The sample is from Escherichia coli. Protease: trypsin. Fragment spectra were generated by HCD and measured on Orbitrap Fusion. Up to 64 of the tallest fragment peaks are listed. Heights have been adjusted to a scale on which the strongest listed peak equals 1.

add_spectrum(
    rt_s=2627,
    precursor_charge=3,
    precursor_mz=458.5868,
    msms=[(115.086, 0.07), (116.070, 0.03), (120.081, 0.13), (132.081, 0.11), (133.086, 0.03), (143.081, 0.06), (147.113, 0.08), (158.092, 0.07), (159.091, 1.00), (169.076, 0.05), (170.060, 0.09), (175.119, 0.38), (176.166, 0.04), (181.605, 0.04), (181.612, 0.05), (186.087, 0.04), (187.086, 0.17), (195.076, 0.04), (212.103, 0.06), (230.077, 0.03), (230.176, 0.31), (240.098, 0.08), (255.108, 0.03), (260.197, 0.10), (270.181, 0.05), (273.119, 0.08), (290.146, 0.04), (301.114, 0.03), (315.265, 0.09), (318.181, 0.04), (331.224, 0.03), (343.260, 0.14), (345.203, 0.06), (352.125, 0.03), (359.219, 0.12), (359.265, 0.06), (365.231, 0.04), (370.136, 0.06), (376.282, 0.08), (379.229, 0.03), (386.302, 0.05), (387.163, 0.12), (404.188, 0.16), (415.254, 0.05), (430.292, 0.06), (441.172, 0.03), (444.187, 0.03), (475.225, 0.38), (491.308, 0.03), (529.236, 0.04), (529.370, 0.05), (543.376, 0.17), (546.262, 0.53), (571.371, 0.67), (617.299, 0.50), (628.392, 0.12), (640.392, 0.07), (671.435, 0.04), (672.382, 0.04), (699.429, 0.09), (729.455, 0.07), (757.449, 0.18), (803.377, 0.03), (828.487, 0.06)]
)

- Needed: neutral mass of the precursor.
  Using (m/z − 1.00728) × 3, the mass is 1372.739 Da.

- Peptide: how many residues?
  A total of 10 residues.

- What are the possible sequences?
  1. [TMT6plex]-IDIWAAANDR (prob. 99%)

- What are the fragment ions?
  175.119 y1, 290.146 y2, 404.188 y3, 475.225 y4, 546.262 y5, 617.299 y6, 803.377 y7, 757.449 b4, 828.487 b5, 158.092 y1-NH3, 273.119 y2-NH3, 387.163 y3-NH3, 529.236 y5-NH3, 115.086 int(AA-CO), 143.081 int(AA), 186.087 int(AN), 230.077 int(ND), 301.114 int(AND), 159.091 W immonium

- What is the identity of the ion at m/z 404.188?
  m/z 404.188 corresponds to y3, i.e. the last 3 residues (NDR), charge 1+.